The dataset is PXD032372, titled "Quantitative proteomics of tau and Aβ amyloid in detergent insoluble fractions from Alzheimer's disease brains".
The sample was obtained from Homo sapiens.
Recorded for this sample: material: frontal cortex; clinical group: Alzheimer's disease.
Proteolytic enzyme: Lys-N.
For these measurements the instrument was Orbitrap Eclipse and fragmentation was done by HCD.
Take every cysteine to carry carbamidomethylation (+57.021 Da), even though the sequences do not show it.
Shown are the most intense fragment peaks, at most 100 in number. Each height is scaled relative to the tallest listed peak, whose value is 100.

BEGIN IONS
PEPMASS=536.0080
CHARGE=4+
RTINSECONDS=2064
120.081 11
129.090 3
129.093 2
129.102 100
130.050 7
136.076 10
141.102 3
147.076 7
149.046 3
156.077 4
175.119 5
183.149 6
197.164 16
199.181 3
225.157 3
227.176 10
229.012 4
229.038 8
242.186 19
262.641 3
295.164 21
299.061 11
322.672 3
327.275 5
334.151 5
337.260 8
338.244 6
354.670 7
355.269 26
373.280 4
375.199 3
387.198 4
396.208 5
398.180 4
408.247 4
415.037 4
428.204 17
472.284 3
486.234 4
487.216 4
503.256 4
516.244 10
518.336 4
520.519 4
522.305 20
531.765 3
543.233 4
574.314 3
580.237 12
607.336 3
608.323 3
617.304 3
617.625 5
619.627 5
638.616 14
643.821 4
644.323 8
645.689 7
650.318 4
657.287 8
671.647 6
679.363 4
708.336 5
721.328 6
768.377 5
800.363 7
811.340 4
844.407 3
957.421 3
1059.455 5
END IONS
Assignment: KVGGAEGTKLDDDFKEM[+15.9949]ER
Reliability: 0.99
Mods: oxidation on M17
Precursor error: -3.6 ppm
Intensity explained: 25%
Cleavages seen: 11 of 18
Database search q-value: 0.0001
Source protein: Endophilin-A1 (SH3GL2, Q99962)
Position in protein: 20-38
Species: Homo sapiens
Neutral mass: 2140.003 Da
Fragment assignments:
175.12	y1
580.24	y4
708.34	y5
354.67	y5^2
428.20	y6^2
543.23	y8^2
657.29	y10^2
721.33	y11^2
800.36	y13^2
619.63	y16^3
957.42	y17^2
638.62	y17^3
671.65	y18^3
643.82	b13^2
387.20	y3-64
516.24	y4-64
322.67	y5-64^2
396.21	y6-64^2
262.64	b6-18^2
120.08	immonium F